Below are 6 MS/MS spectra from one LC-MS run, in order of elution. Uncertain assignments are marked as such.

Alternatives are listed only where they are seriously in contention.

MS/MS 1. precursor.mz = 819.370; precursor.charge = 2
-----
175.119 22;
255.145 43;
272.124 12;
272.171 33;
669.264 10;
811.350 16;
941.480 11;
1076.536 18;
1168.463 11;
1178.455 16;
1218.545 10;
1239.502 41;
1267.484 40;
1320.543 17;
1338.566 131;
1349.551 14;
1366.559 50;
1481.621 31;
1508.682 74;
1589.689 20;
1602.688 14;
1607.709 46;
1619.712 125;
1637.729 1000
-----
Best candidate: unidentified
Observed mass: 1636.725 Da

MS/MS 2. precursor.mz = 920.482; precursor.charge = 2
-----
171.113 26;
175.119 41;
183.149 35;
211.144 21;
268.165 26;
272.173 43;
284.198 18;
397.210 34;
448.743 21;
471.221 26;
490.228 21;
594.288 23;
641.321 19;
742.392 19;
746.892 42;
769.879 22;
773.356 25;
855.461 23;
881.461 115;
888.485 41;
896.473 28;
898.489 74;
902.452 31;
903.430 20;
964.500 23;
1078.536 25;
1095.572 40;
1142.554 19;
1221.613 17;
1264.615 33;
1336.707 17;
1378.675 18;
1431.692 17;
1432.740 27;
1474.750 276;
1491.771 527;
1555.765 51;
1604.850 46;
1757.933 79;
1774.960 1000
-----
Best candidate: GLIPLGENM(ox)PGGTASRPR as its M+1 isotope - 90%
Calculated mass: 1837.9469 Da
Share of listed intensity explained: 35%
Observed mass: 1838.949 Da (M+1 peak)
Fragment ions:
175.119  y1
272.173  y2
898.489  y9
1555.765  y15
171.113  b2
284.198  b3
1095.572  b11
881.461  y9-NH3
1142.554  y11-NH3
1491.771  y15-CH4SO
769.879  y15-NH3²⁺
1604.850  y16-CH4SO
1078.536  b11-NH3

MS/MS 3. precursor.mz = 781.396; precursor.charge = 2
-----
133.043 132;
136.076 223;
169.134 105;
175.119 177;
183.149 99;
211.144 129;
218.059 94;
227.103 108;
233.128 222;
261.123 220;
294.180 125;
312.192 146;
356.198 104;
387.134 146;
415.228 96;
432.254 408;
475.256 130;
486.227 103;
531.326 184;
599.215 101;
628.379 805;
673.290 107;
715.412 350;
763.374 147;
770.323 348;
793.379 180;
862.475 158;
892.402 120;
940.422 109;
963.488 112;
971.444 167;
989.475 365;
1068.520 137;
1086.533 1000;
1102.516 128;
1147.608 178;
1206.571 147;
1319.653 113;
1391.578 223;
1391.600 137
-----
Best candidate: KNINEWIQ(deam)MQTR - 20% / KNINEWIQMQ(deam)TR - 15% / KNIN(deam)EWIQMQTR - 10%
The peaks do not settle the modification site.
Observed mass: 1560.777 Da
Fragment ions for the first candidate:
175.119  y1
963.488  y7
1206.571  y9
1319.653  y10

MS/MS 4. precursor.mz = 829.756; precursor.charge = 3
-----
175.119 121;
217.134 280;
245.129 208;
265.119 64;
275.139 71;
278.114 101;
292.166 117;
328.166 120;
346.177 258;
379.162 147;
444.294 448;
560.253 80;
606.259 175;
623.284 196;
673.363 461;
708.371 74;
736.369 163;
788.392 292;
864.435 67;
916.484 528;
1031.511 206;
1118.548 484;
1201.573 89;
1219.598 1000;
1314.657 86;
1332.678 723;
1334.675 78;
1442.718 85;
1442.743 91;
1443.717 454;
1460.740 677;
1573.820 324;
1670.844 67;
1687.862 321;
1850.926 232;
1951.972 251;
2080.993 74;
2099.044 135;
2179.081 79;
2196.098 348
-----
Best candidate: YKPFTYNIQLTSDKDNDAVVR - 99%
Calculated mass: 2486.2442 Da
Share of listed intensity explained: 93%
Observed mass: 2486.246 Da
Fragment ions:
175.119  y1
444.294  y4
673.363  y6
788.392  y7
916.484  y8
1031.511  y9
1118.548  y10
1219.598  y11
1332.678  y12
1460.740  y13
1573.820  y14
1687.862  y15
1850.926  y16
1951.972  y17
2099.044  y18
2196.098  y19
292.166  b2
1201.573  y11-H2O
1314.657  y12-H2O
1442.718  y13-H2O
1443.717  y13-NH3
1670.844  y15-NH3
2179.081  y19-NH3
275.139  b2-NH3
217.134  internal PF-CO
245.129  internal PF
265.119  internal TY
278.114  internal YN
328.166  internal PFT-H2O
346.177  internal PFT
379.162  internal TYN
623.284  internal PFTYN
736.369  internal PFTYNI

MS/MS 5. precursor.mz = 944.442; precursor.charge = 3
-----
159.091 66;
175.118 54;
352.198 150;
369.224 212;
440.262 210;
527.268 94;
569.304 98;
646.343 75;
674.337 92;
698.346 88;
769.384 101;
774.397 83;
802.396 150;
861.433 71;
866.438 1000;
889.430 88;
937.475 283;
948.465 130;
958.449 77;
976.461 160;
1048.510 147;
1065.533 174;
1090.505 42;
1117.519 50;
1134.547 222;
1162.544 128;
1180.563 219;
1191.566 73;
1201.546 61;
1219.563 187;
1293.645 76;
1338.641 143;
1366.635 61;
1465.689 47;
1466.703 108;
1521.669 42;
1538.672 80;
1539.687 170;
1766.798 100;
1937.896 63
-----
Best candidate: RNQQFQSSWGFGDLDQAPAEEAPPR - 75%
Observed mass: 2830.304 Da
Fragment ions:
175.118  y1
369.224  y3
440.262  y4
569.304  y5
698.346  y6
769.384  y7
866.438  y8
937.475  y9
1065.533  y10
1180.563  y11
1293.645  y12
1465.689  y14
527.268  b4
674.337  b5
802.396  b6
889.430  b7
976.461  b8
1162.544  b9
1219.563  b10
1366.635  b11
1538.672  b13
1766.798  b15
352.198  y3-NH3
1048.510  y10-NH3
958.449  b8-H2O
1201.546  b10-H2O
646.343  a5
774.397  a6
861.433  a7
948.465  a8
1134.547  a9
1191.566  a10
1338.641  a11
159.091  Imm-W

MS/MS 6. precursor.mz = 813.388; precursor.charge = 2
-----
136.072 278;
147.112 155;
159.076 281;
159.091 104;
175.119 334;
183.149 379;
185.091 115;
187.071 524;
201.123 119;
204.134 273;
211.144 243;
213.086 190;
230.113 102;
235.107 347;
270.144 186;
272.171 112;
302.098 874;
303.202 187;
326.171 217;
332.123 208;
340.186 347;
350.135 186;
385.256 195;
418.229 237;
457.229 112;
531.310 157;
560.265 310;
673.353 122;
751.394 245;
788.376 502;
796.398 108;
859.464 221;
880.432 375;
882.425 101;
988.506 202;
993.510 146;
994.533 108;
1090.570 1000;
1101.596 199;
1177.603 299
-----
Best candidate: DADFSPIE(cam)YLDVGK - 35%
Observed mass: 1624.761 Da
Fragment ions:
147.112  y1
204.134  y2
303.202  y3
418.229  y4
531.310  y5
880.432  y7
993.510  y8
1090.570  y9
1177.603  y10
187.071  b2
302.098  b3
159.076  a2
183.149  internal PI-CO
185.091  internal SP
211.144  internal PI
235.107  internal FS
332.123  internal E(cam)Y-H2O
350.135  internal E(cam)Y
560.265  internal PIE(cam)Y
673.353  internal PIE(cam)YL
788.376  internal PIE(cam)YLD

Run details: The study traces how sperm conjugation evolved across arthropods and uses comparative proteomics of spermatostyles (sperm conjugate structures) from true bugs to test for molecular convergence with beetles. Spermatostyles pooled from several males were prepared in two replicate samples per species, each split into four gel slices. The sample: organism: Cuerna striata; material: spermatostyles (pooled from several males); extract: SDS-PAGE gel slice, in-gel tryptic digest; fraction: gel slice 2. Digestion protease: trypsin. Instrument used: Orbitrap Fusion Lumos.